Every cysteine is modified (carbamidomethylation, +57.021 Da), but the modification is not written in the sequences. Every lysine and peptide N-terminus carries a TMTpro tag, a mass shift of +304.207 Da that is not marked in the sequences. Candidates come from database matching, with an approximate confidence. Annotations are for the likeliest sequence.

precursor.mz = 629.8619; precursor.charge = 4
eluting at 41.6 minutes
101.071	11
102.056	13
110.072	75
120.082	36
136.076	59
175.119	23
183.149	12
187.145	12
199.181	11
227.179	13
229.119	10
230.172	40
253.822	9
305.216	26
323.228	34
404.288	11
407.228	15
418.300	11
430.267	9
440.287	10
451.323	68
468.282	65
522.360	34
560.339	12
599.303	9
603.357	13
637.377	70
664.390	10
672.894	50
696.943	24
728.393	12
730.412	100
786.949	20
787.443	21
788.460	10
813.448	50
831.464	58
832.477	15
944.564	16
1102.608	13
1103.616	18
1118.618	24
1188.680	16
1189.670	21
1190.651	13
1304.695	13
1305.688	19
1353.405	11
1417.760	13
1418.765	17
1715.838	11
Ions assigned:
- y1, 451.323
- y6 2+, 560.339
- y8 2+, 637.377
- y9 2+, 672.894
- y11 2+, 786.949
- b1, 468.282
- b3, 730.412
- b4, 831.464
- b4-H2O, 813.448
- a1, 440.287
- a2, 603.357
- int. II-CO, 199.181
- int. II, 227.179
- int. ID, 229.119
- Imm-H, 110.072
- Imm-F, 120.082
- Imm-Y, 136.076
- cleaved tag, 305.216
Best candidate: YYVTIIDAPGHRDFIK
Confidence: firm, 99%
Chemical formula: C106[13C]14H184N24[15N]4O30
Share of listed intensity explained: 58%
Protein match: Elongation factor 1-alpha 1 (Eef1a1, P10126)
Position in protein: 85-100
Protein's organism: Mus musculus
Neutral mass: 2515.418 Da

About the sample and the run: The sample under study is from Mus musculus. Sample conditions: material: medial prefrontal cortex. Proteins were proteolysed with trypsin. The data come from Orbitrap Fusion Lumos.